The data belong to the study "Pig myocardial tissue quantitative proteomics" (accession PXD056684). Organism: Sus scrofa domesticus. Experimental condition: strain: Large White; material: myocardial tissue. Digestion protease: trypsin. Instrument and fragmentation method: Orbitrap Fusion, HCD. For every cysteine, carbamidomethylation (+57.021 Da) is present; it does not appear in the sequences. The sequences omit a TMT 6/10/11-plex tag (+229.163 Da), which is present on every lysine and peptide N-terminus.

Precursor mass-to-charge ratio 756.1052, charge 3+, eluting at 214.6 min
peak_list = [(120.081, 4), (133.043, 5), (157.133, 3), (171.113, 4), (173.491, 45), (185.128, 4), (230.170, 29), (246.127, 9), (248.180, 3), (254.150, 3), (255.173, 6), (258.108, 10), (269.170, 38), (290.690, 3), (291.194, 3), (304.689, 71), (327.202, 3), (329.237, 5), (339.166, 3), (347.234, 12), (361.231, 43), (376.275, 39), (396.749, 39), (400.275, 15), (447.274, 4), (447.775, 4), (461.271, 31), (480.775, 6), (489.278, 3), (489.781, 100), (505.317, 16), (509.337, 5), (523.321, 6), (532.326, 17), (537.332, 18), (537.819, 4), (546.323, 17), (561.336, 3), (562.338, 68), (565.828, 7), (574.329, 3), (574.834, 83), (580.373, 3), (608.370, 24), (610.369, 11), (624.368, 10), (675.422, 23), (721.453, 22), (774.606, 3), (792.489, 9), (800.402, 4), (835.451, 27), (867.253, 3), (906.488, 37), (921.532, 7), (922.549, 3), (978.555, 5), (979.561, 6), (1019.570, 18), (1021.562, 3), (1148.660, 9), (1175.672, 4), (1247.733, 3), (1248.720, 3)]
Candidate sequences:
1. VAHALAEGLGVIACIGEK (very strong)
Mass error: +0.8 ppm
Explained intensity: 83%
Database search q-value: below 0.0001
Neutral mass: 2265.294 Da
Explained peaks: {"Imm-C(cam)": 133.043, "AL-CO internal": 157.133, "GL internal": 171.113, "AL internal": 185.128, "tag ion": 230.170, "AEG internal": 258.108, "b3²⁺": 269.170, "b4²⁺": 304.689, "GLGV internal": 327.202, "b1": 329.237, "b5²⁺": 361.231, "y1": 376.275, "b6²⁺": 396.749, "b2": 400.275, "b7²⁺": 461.271, "b8-H2O²⁺": 480.775, "b8²⁺": 489.781, "y2": 505.317, "a3": 509.337, "b3": 537.332, "b9²⁺": 546.323, "y3": 562.338, "b10-H2O²⁺": 565.828, "b10²⁺": 574.834, "a4": 580.373, "b4": 608.370, "b11²⁺": 624.368, "y4": 675.422, "b5": 721.453, "b6": 792.489, "y5": 835.451, "y6": 906.488, "b7": 921.532, "b8": 978.555, "y7": 1019.570, "b10": 1148.660, "y9": 1175.672, "b11": 1247.733}